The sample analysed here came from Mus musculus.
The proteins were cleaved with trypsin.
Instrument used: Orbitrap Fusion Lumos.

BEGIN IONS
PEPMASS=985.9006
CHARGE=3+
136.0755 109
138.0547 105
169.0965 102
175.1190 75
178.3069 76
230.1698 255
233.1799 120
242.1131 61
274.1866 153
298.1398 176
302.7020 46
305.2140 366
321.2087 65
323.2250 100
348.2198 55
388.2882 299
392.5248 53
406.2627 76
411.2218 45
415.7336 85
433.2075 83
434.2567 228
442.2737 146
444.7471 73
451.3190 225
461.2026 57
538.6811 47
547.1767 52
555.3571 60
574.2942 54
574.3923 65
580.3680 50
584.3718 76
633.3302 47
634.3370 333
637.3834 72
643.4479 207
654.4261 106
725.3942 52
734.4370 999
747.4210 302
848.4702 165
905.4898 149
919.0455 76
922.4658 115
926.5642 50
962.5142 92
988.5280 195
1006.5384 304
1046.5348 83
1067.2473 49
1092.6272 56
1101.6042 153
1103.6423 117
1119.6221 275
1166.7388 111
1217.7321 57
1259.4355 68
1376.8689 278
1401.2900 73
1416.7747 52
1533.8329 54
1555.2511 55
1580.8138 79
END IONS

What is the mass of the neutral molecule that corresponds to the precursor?
Subtract 1.00728 from the m/z and multiply the result by 3: 2954.680 Da.

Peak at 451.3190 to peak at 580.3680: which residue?
Difference 129.0490, in line with glutamate (E) (residue mass 129.0426).

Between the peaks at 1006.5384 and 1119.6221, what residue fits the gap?
Difference 113.0837, in line with leucine or isoleucine (L/I) (residue mass 113.0841).

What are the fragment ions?
  451.3190 y1 +K[+304.2071]
  580.3680 y2 +E
  637.3834 y3 +G
  734.4370 y4 +P
  1166.7388 y5 +K[+304.2071]
  1376.8689 y7 +PL
  919.0455 y11++
  434.2567 b1 +[+304.2071]-E
  634.3370 b3 +AE
  747.4210 b4 +L
  848.4702 b5 +T
  905.4898 b6 +G
  1006.5384 b7 +T
  1119.6221 b8 +L
  988.5280 b7-H2O
  1101.6042 b8-H2O
  406.2627 a1
  169.0965 internal PA
  298.1398 internal PAE
  411.2218 internal LPAE
  461.2026 internal PAEY
  643.4479 internal PLK[+304.2071]
  926.5642 internal PLK[+304.2071]PGE
  136.0755 Imm-Y
  305.2140 tag ion

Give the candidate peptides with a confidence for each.
[+304.2071]-EAELTGTLPAEYPLK[+304.2071]PGEK[+304.2071]
Confidence: 0.99

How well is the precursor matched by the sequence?
Taking 985.9002 as the calculated m/z, the error equals +0.5 ppm.

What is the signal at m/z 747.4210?
Ion b4 is the peak at m/z 747.4210: the first 4 residues (EAEL), charge 1+.

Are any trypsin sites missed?
None present.

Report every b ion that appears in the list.
b1, b3, b4, b5, b6, b7 and b8.